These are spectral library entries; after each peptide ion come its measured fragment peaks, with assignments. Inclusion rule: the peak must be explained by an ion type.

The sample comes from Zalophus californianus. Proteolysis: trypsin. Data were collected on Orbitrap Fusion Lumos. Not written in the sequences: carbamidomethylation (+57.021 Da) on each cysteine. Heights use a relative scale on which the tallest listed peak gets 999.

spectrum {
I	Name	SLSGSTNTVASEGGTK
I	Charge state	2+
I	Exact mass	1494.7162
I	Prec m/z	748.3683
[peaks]
(129.102, 472) y(1)-H2O
(130.086, 279) y(1)-NH3
(147.113, 662) y(1)
(173.129, 999) a(2)
(201.124, 469) b(2)
(248.161, 704) y(2)
(362.206, 232) y(4)
(578.281, 375) y(6)
(649.320, 741) y(7)
(849.434, 324) y(9)
(963.480, 370) y(10)
(1064.528, 321) y(11)
(1151.558, 186) y(12)
(1208.581, 214) y(13)
(1295.610, 478) y(14)
}
Probability: 99%

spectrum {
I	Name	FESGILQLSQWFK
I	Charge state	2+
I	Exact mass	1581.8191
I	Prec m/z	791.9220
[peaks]
(147.112, 446) y(1)
(159.091, 999) immonium W
(249.124, 478) a(2)
(277.118, 446) b(2)
(277.155, 353) y(2)-NH3
(695.349, 289) y(5)
(808.437, 289) y(6)
(936.485, 336) y(7)
(1049.575, 559) y(8)
}
Probability: 99%

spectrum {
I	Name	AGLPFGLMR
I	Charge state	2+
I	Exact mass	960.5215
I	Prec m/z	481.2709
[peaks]
(101.071, 43) a(2)
(104.053, 113) immonium M
(120.081, 352) immonium F
(129.066, 31) b(2)
(158.093, 37) y(1)-NH3
(175.119, 167) y(1)
(217.134, 253) int. PF-CO
(242.151, 53) b(3)
(245.129, 79) int. PF
(289.135, 43) y(2)-NH3
(302.151, 57) int. PFG
(306.160, 35) y(2)
(339.203, 46) b(4)
(360.698, 497) y(6)^2+
(415.235, 36) int. GLPF
(476.266, 491) y(4)
(623.335, 587) y(5)
(703.367, 49) y(6)-NH3
(720.388, 999) y(6)
}
Probability: 99%

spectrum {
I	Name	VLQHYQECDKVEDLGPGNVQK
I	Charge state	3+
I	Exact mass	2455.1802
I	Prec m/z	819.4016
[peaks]
(185.164, 453) a(2)
(213.159, 199) b(2)
(244.130, 141) int. DK
(257.160, 243) y(2)-H2O
(258.145, 406) y(2)-NH3
(269.125, 238) int. PGN
(275.171, 226) y(2)
(301.130, 172) int. HY
(326.145, 154) int. GPGN
(341.218, 129) b(3)
(368.194, 163) int. PGNV
(374.239, 137) y(3)
(429.189, 118) int. QHY
(450.282, 184) a(4)
(478.276, 267) b(4)
(613.341, 119) a(5)
(625.329, 145) y(6)-NH3
(641.341, 309) b(5)
(642.354, 736) y(6)
(682.352, 109) y(7)-NH3
(699.378, 999) y(7)
(700.832, 147) b(11)^2+
(765.354, 194) b(12)^2+
(769.399, 225) b(6)
(812.459, 466) y(8)
(822.870, 190) b(13)^2+
(898.442, 357) b(7)
(899.428, 191) y(16)-H2O^2+
(908.426, 124) y(16)^2+
(927.486, 381) y(9)
(989.962, 151) y(17)^2+
(1038.526, 119) y(10)-H2O
(1039.497, 224) y(10)-NH3
(1056.531, 696) y(10)
(1058.480, 339) b(8)
(1155.597, 317) y(11)
(1173.497, 591) b(9)
(1301.590, 129) b(10)
}
Probability: 99%